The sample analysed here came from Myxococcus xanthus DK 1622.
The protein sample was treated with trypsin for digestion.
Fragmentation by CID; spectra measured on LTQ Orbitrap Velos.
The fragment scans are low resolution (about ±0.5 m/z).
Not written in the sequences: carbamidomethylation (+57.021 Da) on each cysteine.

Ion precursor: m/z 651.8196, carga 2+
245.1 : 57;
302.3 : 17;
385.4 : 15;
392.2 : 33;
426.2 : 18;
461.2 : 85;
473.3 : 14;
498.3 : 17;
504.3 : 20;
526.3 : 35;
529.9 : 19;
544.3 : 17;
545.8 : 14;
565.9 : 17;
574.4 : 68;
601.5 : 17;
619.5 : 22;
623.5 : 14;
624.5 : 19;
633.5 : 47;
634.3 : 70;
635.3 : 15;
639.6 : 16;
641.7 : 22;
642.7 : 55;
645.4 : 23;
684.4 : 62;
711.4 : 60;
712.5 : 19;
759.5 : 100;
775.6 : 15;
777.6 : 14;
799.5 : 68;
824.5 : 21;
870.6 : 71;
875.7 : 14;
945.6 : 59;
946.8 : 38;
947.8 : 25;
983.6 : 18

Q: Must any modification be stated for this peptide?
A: No, nothing to report.

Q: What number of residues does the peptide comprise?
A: 12 residues long.

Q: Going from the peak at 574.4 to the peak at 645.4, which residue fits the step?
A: The two peaks differ by 71.0; this matches alanine (A), residue mass 71.0.

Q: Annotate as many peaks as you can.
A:
* 461.2 = y5
* 574.4 = y6
* 645.4 = y7
* 759.5 = y8
* 945.6 = y9
* 473.3 = y9++
* 529.9 = y10++
* 245.1 = b2
* 544.3 = b4
* 526.3 = b4-H2O
* 711.4 = b6-H2O
* 824.5 = b7-H2O
* 642.7 = p-H2O++
* 712.5 = b6-H2O isotope
* 946.8 = y9 isotope

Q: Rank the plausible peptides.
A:
1) EDLWNALGDAAK (0.99)

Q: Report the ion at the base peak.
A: At m/z 759.5: y8, corresponding to the last 8 residues (NALGDAAK), charge 1+.

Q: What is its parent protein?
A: Aminopeptidase (MXAN_6822, Q1CXD4), residues 420 to 431.

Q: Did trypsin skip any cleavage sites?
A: No, none.

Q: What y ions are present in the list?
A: y5, y6, y7, y8, y9 and y10.